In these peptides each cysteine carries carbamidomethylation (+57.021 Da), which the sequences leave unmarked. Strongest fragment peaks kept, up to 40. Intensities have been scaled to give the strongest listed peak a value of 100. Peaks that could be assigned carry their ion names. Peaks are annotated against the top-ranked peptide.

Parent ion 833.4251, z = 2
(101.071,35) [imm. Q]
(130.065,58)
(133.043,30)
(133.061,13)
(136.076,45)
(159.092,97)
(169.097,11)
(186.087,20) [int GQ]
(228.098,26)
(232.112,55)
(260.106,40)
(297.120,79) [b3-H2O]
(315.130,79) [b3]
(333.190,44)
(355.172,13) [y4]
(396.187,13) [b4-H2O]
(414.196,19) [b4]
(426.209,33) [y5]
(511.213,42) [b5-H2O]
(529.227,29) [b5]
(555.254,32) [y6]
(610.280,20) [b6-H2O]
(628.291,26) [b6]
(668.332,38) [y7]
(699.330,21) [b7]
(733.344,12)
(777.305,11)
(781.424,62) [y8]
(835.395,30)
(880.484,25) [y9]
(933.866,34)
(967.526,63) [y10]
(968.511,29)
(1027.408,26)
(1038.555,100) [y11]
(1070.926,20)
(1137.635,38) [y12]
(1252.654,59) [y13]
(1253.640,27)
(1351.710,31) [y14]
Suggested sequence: EGQVDVASVLLEAGAAH, 99%
Modifications: none
Theoretical neutral mass: 1664.8370 Da
Error: -0.8 ppm
Measured neutral mass: 1664.836 Da
Peptide ends: one end was not made by the enzyme
Order taken from the database: E1-Q3, G14-H17

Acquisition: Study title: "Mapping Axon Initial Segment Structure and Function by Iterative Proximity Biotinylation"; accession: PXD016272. Sampled organism(s): Rattus norvegicus. Conditions of this sample: strain: Sprague-Dawley; material: primary hippocampal neurons; extract: streptavidin pull-down of biotinylated proteins. Protease: trypsin. The data were collected using HCD fragmentation.